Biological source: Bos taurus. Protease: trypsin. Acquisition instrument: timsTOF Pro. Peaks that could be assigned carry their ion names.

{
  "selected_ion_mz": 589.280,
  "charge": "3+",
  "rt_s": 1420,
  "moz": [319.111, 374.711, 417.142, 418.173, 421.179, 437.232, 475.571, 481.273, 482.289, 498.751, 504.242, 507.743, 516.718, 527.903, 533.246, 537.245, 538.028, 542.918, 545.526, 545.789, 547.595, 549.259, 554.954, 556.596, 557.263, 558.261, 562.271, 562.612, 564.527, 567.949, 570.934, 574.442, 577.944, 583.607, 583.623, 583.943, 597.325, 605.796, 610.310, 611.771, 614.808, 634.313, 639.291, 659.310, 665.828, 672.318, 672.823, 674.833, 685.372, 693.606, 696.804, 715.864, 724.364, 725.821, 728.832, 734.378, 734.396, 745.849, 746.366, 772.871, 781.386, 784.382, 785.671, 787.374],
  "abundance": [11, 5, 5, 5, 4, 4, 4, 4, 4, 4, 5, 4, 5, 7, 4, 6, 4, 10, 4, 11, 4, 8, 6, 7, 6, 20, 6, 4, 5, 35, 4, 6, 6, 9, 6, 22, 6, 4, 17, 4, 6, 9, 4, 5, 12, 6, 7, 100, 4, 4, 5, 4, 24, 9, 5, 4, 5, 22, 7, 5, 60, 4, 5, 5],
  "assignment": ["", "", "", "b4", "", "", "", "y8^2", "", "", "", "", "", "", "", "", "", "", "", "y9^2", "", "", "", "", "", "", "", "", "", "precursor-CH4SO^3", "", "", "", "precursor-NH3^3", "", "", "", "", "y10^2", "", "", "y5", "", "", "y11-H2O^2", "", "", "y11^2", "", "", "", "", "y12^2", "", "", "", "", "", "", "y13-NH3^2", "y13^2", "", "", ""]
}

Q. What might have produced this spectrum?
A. GM(ox)NVEEETLIEKDSR
Confidence: secure
Also possible: nothing close

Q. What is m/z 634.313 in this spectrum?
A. Ion y5 is the peak at m/z 634.313: the last 5 residues (EKDSR), charge 1+.